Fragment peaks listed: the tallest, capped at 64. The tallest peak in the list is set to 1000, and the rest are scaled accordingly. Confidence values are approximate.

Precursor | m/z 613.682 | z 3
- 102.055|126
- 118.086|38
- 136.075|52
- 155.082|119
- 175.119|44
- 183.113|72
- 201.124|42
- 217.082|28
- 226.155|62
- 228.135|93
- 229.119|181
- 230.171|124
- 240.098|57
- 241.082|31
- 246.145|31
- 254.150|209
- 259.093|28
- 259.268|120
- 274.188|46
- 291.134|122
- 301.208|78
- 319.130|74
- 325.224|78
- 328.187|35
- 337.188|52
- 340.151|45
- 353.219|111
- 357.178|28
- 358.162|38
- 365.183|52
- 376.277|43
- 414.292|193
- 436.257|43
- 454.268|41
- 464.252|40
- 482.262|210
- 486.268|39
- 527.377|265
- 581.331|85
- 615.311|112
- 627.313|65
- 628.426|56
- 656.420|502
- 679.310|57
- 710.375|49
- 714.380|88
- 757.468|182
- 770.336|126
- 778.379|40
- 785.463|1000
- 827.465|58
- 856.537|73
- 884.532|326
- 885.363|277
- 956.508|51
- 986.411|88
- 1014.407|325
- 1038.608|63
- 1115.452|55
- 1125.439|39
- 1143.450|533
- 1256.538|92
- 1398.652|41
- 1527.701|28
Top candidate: [TMT6plex]-ALLEEVPGVVEVEQV (secure)
Chemical formula: C80[13C]4H140N17[15N]O27 | Protein: Putative nitrogen fixation protein YutI (yutI, O32119) | Location: 96-110 | Protein's organism: Bacillus subtilis | Precursor neutral mass: 1838.024 Da | Specificity: one end was not made by the enzyme | Order not shown by the fragments: P7-G8, V9-E13
Peak labels: {"y1": 118.086, "y2": 246.145, "b1": 301.208, "b2": 414.292, "b3": 527.377, "b4": 656.420, "b5": 785.463, "b6": 884.532, "b8": 1038.608, "y2-H2O": 228.135, "y2-NH3": 229.119, "y3-H2O": 357.178, "y3-NH3": 358.162, "a4": 628.426, "a5": 757.468, "a6": 856.537, "int VPG": 254.150, "int VVE": 328.187, "int VPGV": 353.219, "int PGVVE": 482.262, "int PGVVEV": 581.331, "imm(E)": 102.055, "tag ion": 230.171}

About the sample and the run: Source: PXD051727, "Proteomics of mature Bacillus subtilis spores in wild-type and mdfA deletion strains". The biological material was derived from Bacillus subtilis PY79. Experimental condition: strain: PY79; material: mature spores; extract: high pH reversed-phase peptide fraction; fraction: 1. Digested with trypsin. Tandem mass spectra were obtained on Orbitrap Fusion.